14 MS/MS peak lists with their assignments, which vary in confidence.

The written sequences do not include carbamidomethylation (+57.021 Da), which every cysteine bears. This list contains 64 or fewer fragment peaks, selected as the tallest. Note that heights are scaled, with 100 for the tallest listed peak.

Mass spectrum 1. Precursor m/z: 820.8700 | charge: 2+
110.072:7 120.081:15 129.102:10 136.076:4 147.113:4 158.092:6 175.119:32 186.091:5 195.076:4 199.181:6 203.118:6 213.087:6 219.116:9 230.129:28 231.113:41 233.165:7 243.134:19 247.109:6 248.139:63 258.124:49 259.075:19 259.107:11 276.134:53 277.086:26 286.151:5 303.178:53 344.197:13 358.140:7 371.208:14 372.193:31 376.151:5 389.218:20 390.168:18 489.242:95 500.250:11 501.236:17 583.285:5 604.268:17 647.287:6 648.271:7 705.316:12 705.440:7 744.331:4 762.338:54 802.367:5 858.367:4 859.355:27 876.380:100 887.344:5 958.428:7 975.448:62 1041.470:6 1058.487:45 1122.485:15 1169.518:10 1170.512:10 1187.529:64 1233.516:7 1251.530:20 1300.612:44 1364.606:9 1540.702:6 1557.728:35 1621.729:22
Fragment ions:
175.12 y1
303.18 y3
489.24 y5
604.27 y6
705.32 y7
762.34 y8
876.38 y9
975.45 y10
1122.49 y11
1251.53 y12
1364.61 y13
276.13 b2
389.22 b3
158.09 y1-17
286.15 y3-17
744.33 y8-18
858.37 y9-18
859.36 y9-17
958.43 y10-17
1058.49 y11-64
1187.53 y12-64
1233.52 y12-18
1300.61 y13-64
258.12 b2-18
259.11 b2-17
371.21 b3-18
372.19 b3-17
500.25 b4-18
501.24 b4-17
647.29 b5-18
648.27 b5-17
248.14 a2
219.12 internal M[Oxidation]V-28
243.13 internal IE
247.11 internal M[Oxidation]V
259.08 internal EM[Oxidation]-18
277.09 internal EM[Oxidation]
376.15 internal EM[Oxidation]V
390.17 internal IEM[Oxidation]
120.08 imm F
Proposed peptide: QFIEM[Oxidation]VNGTDGEGAR at M+1 (90%)
Mods: oxidation on M5; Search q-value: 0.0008; Protein match: Ran-binding protein 9 isoform X1 (LOC118265910, A0A9R0EUQ3); Position in protein: 344-358; Protein's organism: Spodoptera frugiperda; Observed mass: 1639.725 Da (M+1 peak)

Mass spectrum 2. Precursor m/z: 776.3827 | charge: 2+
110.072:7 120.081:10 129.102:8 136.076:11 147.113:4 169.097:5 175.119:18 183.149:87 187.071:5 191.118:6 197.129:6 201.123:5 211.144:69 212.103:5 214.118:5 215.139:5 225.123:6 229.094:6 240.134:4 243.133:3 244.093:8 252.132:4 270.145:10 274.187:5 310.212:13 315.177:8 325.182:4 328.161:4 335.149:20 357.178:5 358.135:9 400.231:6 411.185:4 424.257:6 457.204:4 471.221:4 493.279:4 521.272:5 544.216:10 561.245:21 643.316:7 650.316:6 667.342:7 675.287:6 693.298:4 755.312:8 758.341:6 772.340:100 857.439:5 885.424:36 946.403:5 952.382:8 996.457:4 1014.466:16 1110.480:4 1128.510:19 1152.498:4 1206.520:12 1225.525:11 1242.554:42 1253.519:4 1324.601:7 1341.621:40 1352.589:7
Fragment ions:
175.12 y1
335.15 y2
561.25 y4
675.29 y5
772.34 y6
885.42 y7
1014.47 y8
1128.51 y9
1242.55 y10
1341.62 y11
211.14 b2
310.21 b3
424.26 b4
667.34 b6
544.22 y4-17
755.31 y6-17
996.46 y8-18
1225.53 y10-17
1324.60 y11-17
521.27 b5-17
650.32 b6-17
183.15 a2
212.10 internal PN
214.12 internal VN
215.14 internal EL-28
225.12 internal EL-18
229.09 internal NN
243.13 internal EL
244.09 internal NE
328.16 internal VNN
357.18 internal NEL
358.14 internal NNE
457.20 internal VNNE
471.22 internal NNEL
Proposed peptide: PIVNNELPNPECR (99%)
Mods: only the fixed ones; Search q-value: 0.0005; Observed mass: 1550.751 Da

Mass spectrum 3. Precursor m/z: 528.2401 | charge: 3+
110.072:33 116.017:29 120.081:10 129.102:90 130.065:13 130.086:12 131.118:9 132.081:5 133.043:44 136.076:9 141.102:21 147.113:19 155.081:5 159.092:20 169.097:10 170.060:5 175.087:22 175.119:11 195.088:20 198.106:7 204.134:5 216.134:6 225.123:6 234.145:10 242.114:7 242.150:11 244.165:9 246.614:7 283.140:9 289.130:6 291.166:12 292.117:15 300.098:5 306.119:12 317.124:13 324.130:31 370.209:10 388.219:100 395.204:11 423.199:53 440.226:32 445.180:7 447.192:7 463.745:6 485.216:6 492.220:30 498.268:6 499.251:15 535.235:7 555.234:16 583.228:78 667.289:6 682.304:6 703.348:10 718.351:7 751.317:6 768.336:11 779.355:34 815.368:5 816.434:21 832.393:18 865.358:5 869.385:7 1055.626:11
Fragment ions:
147.11 y1
234.15 y2
291.17 y3
388.22 y4
718.35 y6
832.39 y7
195.09 b2
324.13 b3
423.20 b4
583.23 b5
292.12 b5^2+
751.32 b7
865.36 b8
129.10 y1-18
130.09 y1-17
216.13 y2-18
370.21 y4-18
498.27 y5-18
499.25 y5-17
815.37 y7-17
306.12 b3-18
395.20 a4
555.23 a5
141.10 internal PA-28
155.08 internal PG
169.10 internal PA
242.11 internal PGS
283.14 internal PAN
289.13 internal NW[Oxidation]-28
317.12 internal NW[Oxidation]
445.18 internal NW[Oxidation]Q
485.22 internal PANW[Oxidation]
110.07 imm H
133.04 imm C(cam)
159.09 imm W
Proposed peptide: HGEVCPANW[Oxidation]QPGSK (75%)
Observed mass: 1581.698 Da

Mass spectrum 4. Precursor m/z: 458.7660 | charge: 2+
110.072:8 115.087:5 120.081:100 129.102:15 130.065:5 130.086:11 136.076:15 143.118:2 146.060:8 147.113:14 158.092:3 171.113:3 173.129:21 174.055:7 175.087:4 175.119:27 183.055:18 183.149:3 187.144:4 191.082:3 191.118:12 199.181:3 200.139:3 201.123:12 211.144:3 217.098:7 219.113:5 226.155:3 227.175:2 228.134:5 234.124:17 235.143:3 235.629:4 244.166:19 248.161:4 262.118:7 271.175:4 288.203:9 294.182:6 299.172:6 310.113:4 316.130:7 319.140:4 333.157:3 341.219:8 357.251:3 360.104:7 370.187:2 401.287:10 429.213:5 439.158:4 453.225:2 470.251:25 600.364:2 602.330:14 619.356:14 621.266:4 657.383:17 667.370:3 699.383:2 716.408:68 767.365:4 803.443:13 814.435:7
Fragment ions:
175.12 y1
288.20 y2
401.29 y3
619.36 y4
716.41 y5
803.44 y6
201.12 b2
158.09 y1-17
271.18 y2-17
602.33 y4-17
699.38 y5-17
173.13 a2
429.21 internal PW[Dioxidation]L
Proposed peptide: ISPW[Dioxidation]LLR (90%)
Mods: dioxidation on W4; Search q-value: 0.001; Observed mass: 915.517 Da

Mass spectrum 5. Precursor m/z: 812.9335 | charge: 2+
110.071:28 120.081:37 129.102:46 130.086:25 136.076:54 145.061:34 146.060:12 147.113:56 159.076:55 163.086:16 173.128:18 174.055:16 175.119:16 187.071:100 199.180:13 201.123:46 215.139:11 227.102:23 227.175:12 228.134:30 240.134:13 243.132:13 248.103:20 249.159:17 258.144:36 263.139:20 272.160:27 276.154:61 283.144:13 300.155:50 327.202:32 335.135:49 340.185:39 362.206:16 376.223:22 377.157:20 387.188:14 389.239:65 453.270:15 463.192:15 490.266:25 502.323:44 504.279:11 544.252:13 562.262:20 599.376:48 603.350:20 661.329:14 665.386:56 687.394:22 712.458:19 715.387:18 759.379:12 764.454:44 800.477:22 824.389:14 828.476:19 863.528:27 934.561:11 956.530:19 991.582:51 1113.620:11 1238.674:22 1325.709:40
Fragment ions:
147.11 y1
276.15 y2
389.24 y3
502.32 y4
665.39 y5
764.45 y6
863.53 y7
934.56 y8
991.58 y9
1238.67 y11
1325.71 y12
187.07 b2
300.16 b3
387.19 b4
129.10 y1-18
130.09 y1-17
258.14 y2-18
159.08 a2
272.16 a3
145.06 internal SG
173.13 internal IS-28
199.18 internal II-28
201.12 internal IS
215.14 internal IE-28
227.18 internal II
228.13 internal GAV
243.13 internal IE
248.10 internal GW[Trp->Kynurenin]
263.14 internal VY
327.20 internal GAVV
335.14 internal SGW[Trp->Kynurenin]
362.21 internal VVY
376.22 internal VYI
136.08 imm Y
Proposed peptide: DAISGW[Trp->Kynurenin]GAVVYIIEK (90%)
Mods: oxidation to kynurenine on W6; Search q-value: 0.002; Observed mass: 1623.852 Da

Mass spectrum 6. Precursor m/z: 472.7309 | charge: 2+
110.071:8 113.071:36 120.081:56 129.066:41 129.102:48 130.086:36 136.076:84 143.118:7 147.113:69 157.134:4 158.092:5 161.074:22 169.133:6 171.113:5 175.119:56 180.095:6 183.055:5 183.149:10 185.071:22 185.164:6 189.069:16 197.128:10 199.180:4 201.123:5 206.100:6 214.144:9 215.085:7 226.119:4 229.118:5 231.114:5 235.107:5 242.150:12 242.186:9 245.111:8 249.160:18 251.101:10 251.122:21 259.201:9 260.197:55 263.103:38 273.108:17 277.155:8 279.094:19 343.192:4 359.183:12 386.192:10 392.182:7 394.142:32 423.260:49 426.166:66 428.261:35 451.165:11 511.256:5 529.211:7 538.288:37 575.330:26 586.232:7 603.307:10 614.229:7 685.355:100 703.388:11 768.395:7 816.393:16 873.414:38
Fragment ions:
147.11 y1
260.20 y2
423.26 y3
538.29 y4
685.36 y5
816.39 y6
873.41 y7
129.07 b2
129.10 y1-18
130.09 y1-17
242.19 y2-18
161.07 internal GM-28
189.07 internal GM
235.11 internal FD-28
249.16 internal YI-28
263.10 internal FD
277.16 internal YI
392.18 internal DYI
394.14 internal MFD
426.17 internal FDY
451.17 internal GMFD
120.08 imm F
136.08 imm Y
Proposed peptide: AGMFDYIK (50%); alternatively AGMFDYLK (50%)
Observed mass: 943.447 Da

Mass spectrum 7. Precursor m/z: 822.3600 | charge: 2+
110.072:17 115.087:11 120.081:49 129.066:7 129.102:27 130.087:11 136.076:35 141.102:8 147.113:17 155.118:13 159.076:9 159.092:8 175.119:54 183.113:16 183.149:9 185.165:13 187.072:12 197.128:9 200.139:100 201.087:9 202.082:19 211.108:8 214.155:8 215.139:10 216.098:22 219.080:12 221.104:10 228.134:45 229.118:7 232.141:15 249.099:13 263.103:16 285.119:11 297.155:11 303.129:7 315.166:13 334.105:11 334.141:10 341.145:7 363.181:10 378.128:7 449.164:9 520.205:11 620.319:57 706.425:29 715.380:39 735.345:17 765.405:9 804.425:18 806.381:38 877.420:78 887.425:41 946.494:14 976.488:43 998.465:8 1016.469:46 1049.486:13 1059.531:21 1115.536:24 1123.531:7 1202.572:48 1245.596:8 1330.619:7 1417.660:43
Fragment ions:
175.12 y1
232.14 y2
363.18 y3
620.32 y6
735.35 y7
806.38 y8
877.42 y9
976.49 y10
1123.53 y11
187.07 b2
334.14 b3
449.16 b4
520.21 b5
1059.53 y11-64
1245.60 y13-64
159.08 a2
334.11 internal DAM[Oxidation]
378.13 internal DFD
120.08 imm F
Proposed peptide: ADFDAM[Oxidation]VAADGTVMGR at M+1 (90%)
Mods: oxidation on M6; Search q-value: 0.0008; Protein match: SFRICE_003268 (SFRICE_003268, A0A2H1VLD8); Position in protein: 623-638; Protein's organism: Spodoptera frugiperda; Observed mass: 1642.705 Da (M+1 peak)

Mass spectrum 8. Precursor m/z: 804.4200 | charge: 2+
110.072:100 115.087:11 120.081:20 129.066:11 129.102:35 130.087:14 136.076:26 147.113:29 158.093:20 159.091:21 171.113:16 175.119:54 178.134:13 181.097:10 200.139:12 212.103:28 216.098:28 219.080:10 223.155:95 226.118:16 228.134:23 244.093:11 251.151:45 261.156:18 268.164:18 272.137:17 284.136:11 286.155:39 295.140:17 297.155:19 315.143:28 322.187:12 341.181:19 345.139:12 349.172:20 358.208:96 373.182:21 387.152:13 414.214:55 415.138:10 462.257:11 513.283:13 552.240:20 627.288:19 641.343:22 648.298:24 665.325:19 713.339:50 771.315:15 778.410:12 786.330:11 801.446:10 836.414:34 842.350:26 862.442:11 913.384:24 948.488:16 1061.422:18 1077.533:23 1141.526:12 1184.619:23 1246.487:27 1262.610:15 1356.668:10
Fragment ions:
147.11 y1
261.16 y2
358.21 y3
641.34 y5
1356.67 y12
251.15 b2
552.24 b5
665.33 b6
778.41 b7
129.10 y1-18
130.09 y1-17
341.18 y3-17
648.30 b6-17
948.49 b9-18
223.16 a2
110.07 imm H
159.09 imm W
Proposed peptide: HIN[Deamidated]GEILTSPWPNK at M+1 (65%)
Observed mass: 1606.825 Da (M+1 peak)

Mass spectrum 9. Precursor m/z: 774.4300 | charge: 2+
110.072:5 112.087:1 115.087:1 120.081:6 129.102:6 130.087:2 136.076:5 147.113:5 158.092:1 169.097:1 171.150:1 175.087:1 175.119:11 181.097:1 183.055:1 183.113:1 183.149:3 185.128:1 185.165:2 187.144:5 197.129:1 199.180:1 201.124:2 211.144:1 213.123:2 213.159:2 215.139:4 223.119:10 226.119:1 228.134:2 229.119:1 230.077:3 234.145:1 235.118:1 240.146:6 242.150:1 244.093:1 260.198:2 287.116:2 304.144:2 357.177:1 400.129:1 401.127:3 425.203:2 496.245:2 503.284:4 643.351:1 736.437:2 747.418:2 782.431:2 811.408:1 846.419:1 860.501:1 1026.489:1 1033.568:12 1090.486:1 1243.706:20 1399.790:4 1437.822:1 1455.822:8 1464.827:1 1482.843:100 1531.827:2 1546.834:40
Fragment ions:
175.12 y1
736.44 y6
1033.57 y9
1243.71 y11
304.14 b2
811.41 b7
158.09 y1-17
240.15 b2-64
287.12 b2-17
747.42 b7-64
860.50 b8-64
1546.83 prec
112.09 imm R-17
136.08 imm Y
Proposed peptide: M[Oxidation]RPLPAELITYAR at M+1 (50%)
Observed mass: 1546.845 Da (M+1 peak)

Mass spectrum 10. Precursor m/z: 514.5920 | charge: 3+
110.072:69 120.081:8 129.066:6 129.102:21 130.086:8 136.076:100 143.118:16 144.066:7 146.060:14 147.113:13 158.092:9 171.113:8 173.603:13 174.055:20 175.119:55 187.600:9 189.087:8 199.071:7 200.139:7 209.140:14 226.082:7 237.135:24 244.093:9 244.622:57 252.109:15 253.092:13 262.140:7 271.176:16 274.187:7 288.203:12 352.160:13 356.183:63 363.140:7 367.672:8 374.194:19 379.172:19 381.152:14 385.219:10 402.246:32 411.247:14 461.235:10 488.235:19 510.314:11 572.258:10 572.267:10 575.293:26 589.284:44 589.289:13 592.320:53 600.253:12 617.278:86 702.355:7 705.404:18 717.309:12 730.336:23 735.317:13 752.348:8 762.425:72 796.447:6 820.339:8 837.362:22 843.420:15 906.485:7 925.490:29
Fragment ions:
175.12 y1
288.20 y2
402.25 y3
592.32 y4
705.40 y5
762.43 y6
925.49 y7
237.14 b2
374.19 b3
187.60 b3^2+
488.24 b4
244.62 b4^2+
617.28 b5
837.36 b7
158.09 y1-17
271.18 y2-17
385.22 y3-17
575.29 y4-17
356.18 b3-18
600.25 b5-17
820.34 b7-17
209.14 a2
589.28 a5
143.12 internal GL-28
171.11 internal GL
226.08 internal NE-18
244.09 internal NE
252.11 internal HN
363.14 internal HNE-18
381.15 internal HNE
110.07 imm H
136.08 imm Y
Proposed peptide: HVHNEYGLW[Trp->Kynurenin]NIR (90%)
Mods: oxidation to kynurenine on W9; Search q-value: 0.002; Observed mass: 1540.754 Da

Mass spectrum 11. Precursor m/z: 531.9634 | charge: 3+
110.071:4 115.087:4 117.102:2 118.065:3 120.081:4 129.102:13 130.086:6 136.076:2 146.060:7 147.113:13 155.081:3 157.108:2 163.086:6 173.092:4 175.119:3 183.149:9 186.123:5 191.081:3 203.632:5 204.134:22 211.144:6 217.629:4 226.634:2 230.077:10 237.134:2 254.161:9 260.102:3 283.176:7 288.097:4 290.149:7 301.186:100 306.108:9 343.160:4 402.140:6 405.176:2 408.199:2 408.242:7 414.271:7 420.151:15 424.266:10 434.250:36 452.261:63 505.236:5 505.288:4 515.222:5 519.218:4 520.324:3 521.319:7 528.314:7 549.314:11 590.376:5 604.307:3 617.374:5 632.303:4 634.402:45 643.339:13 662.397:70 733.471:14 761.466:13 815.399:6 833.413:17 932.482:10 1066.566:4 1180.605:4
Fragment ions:
147.11 y1
204.13 y2
301.19 y3
414.27 y4
528.31 y5
643.34 y6
833.41 y7
932.48 y8
254.16 b2
452.26 b4
226.63 b4^2+
549.31 b5
662.40 b6
761.47 b7
1066.57 b9
1180.61 b10
129.10 y1-18
130.09 y1-17
186.12 y2-18
283.18 y3-18
815.40 y7-18
237.13 b2-17
434.25 b4-18
217.63 b4-18^2+
424.27 a4
521.32 a5
634.40 a6
733.47 a7
155.08 internal PG
183.15 internal PL-28
211.14 internal PL
230.08 internal DN
290.15 internal VW[Trp->Kynurenin]
306.11 internal W[Trp->Kynurenin]D
343.16 internal DNL
405.18 internal VW[Trp->Kynurenin]D
420.15 internal W[Trp->Kynurenin]DN
519.22 internal VW[Trp->Kynurenin]DN
Proposed peptide: RPPTPLVW[Trp->Kynurenin]DNLPGK (90%)
Mods: oxidation to kynurenine on W8; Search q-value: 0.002; Protein match: SUMO-activating enzyme subunit (LOC118272617, A0A2H1V9X0); Position in protein: 278-291; Protein's organism: Spodoptera frugiperda; Observed mass: 1592.868 Da

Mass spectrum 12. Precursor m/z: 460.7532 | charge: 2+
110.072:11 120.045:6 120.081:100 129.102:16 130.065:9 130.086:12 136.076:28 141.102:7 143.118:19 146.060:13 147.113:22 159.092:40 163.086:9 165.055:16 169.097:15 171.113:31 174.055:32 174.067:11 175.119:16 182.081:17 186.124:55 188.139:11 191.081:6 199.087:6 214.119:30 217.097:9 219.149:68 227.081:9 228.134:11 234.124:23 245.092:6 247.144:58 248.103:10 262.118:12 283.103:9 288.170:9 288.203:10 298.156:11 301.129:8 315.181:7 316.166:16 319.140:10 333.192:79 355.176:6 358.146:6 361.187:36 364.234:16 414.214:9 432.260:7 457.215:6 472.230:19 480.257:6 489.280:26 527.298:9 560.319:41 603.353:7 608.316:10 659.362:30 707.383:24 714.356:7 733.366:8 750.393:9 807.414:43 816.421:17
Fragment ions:
147.11 y1
333.19 y2
432.26 y3
489.28 y4
560.32 y5
750.39 y6
807.41 y7
171.11 b2
361.19 b3
129.10 y1-18
130.09 y1-17
315.18 y2-18
316.17 y2-17
733.37 y6-17
414.21 b4-18
143.12 a2
228.13 internal AGV
319.14 internal GW[Trp->Kynurenin]A
159.09 imm W
Proposed peptide: LGW[Trp->Kynurenin]AGVWK (90%)
Mods: oxidation to kynurenine on W3; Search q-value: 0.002; Observed mass: 919.492 Da

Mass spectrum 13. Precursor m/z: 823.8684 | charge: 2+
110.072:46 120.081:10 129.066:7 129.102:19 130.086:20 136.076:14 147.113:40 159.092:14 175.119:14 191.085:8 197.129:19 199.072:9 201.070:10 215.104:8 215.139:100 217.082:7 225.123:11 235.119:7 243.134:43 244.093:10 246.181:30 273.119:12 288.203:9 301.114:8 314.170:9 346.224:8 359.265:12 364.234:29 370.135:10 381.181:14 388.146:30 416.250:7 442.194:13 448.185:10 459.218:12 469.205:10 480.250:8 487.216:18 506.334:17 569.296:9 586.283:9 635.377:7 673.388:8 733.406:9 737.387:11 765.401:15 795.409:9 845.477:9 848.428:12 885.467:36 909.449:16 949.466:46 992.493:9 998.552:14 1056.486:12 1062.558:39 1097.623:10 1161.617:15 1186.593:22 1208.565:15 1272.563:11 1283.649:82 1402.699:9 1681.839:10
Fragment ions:
147.11 y1
246.18 y2
359.27 y3
506.33 y4
635.38 y5
795.41 y6
909.45 y7
1056.49 y8
1272.56 y10
243.13 b2
129.10 y1-18
130.09 y1-17
992.49 y8-64
1208.57 y10-64
225.12 b2-18
215.14 a2
120.08 imm F
Proposed peptide: EIMSEM[Oxidation]NCEFIVK at M+1 (99%)
Mods: oxidation on M6; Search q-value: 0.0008; Observed mass: 1645.722 Da (M+1 peak)

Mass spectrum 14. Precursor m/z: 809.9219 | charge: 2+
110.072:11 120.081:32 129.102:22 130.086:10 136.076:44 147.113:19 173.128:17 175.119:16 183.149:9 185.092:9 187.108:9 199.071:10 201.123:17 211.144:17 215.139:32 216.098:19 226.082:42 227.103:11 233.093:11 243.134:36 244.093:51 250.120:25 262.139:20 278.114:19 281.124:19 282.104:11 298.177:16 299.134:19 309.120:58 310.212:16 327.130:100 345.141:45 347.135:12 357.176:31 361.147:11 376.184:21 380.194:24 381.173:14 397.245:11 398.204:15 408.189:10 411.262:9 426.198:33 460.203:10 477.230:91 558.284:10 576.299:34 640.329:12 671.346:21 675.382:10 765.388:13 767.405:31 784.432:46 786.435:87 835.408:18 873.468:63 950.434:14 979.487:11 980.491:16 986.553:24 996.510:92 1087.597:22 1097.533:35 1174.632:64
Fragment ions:
147.11 y1
262.14 y2
376.18 y3
477.23 y4
576.30 y5
786.44 y7
873.47 y8
986.55 y9
1087.60 y10
1174.63 y11
244.09 b2
345.14 b3
129.10 y1-18
130.09 y1-17
460.20 y4-17
558.28 y5-18
226.08 b2-18
327.13 b3-18
426.20 b4-18
216.10 a2
173.13 internal TV-28
183.15 internal PL-28
185.09 internal SP
187.11 internal VS
201.12 internal TV
211.14 internal PL
215.14 internal TL
298.18 internal LSP
310.21 internal PLV
397.25 internal SPLV
411.26 internal LSPL
640.33 internal PLVTND
Proposed peptide: ENTVSTLSPLVTNDK at M+1 (99%)
Mods: none; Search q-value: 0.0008; Observed mass: 1617.829 Da (M+1 peak)

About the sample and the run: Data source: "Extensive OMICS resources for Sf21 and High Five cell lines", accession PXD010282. The study's record names Spodoptera frugiperda and Trichoplusia ni. Digested with trypsin. Charge deconvolution was applied to those fragments whose charge was readable.